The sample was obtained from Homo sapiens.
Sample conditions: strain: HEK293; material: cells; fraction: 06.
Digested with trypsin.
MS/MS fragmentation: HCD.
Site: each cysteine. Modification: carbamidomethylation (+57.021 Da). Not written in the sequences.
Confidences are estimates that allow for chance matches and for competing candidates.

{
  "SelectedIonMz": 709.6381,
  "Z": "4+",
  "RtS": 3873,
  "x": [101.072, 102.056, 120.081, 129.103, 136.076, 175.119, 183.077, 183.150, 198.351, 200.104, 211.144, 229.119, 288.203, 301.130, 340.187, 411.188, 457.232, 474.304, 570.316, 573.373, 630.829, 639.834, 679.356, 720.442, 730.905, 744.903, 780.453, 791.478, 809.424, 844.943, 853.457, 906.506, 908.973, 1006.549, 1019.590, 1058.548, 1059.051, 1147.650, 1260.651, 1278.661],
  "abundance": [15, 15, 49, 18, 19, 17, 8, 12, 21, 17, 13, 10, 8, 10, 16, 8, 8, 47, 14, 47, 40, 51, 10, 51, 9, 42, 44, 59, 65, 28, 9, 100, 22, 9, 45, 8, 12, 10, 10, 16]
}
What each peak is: imm Q 101.07; imm E 102.06; imm F 120.08; imm Y 136.08; y1 175.12; int(LP-CO) 183.15; int(AQ) 200.10; int(LP) 211.14; b3++ 229.12; y2 288.20; b2 301.13; int(LPE) 340.19; b3 457.23; y4 474.30; b4 570.32; y5 573.37; b11-H2O++ 630.83; b11++ 639.83; b12-H2O++ 679.36; y6 720.44; y13++ 730.91; b13++ 744.90; b6 780.45; y7 791.48; b14++ 809.42; b15++ 844.94; y8 906.51; b16++ 908.97; b8 1006.55; y9 1019.59; b19++ 1058.55; b19++ M+1 1059.05; y10 1147.65; b11-H2O 1260.65; b11 1278.66
Best match: YHRLPLPEQGSPLEAQLDAFVSVLR - 99%
Mods: none | Elemental formula: C129H203N35O37 | Monoisotopic mass: 2834.5079 Da | Error: +5.4 ppm | Share of listed intensity explained: 94% | Cleavages seen: 18 of 24 | Source protein: Paladin (PALD1, Q9ULE6) | Location: 266-290 | Organism: Homo sapiens | Order not shown by the fragments: Y1-H2, P5-L6, P7-E8, Q9-S11, S22-V23